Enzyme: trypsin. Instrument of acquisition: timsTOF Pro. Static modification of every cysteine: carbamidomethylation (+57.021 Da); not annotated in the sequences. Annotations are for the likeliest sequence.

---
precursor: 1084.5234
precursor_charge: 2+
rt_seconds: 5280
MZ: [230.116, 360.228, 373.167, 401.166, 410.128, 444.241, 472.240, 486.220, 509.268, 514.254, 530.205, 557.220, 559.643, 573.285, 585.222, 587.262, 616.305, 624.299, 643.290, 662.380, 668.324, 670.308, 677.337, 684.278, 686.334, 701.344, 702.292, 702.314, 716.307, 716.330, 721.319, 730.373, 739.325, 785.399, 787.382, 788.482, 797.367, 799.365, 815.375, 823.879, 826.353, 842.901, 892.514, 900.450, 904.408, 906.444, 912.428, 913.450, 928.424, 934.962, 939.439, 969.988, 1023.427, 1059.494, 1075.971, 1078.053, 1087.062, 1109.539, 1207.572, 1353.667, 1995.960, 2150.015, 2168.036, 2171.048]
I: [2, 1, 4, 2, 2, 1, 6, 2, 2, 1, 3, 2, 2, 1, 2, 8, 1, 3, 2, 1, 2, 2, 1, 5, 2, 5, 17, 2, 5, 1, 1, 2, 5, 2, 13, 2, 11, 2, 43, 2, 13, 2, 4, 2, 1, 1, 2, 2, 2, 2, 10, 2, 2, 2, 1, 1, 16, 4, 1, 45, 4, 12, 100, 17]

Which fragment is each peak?
509.268 -> y5+, 624.299 -> y6+ +D, 739.325 -> y7+ +D, 826.353 -> y8+ +S, 939.439 -> y9+ +I, 1109.539 -> y11+ +GI, 1353.667 -> y13+ +PF, 677.337 -> y13++, 1995.960 -> y19+, 373.167 -> b4+, 472.240 -> b5+ +V, 587.262 -> b6+ +D, 702.292 -> b7+ +D, 815.375 -> b8+ +I, 912.428 -> b9+ +P, 1059.494 -> b10+ +F, 721.319 -> y7-H2O+, 668.324 -> y13-H2O++, 684.278 -> b7-H2O+, 797.367 -> b8-H2O+, 444.241 -> a5+, 787.382 -> a8+, 2168.036 -> p+, 401.166 -> AVDD internal

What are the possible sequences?
TAEAVDDIPFGIISDDAGFSK, 99%

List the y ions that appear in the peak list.
y5, y6, y7, y8, y9, y11, y13 and y19.

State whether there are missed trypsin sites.
The peptide contains none.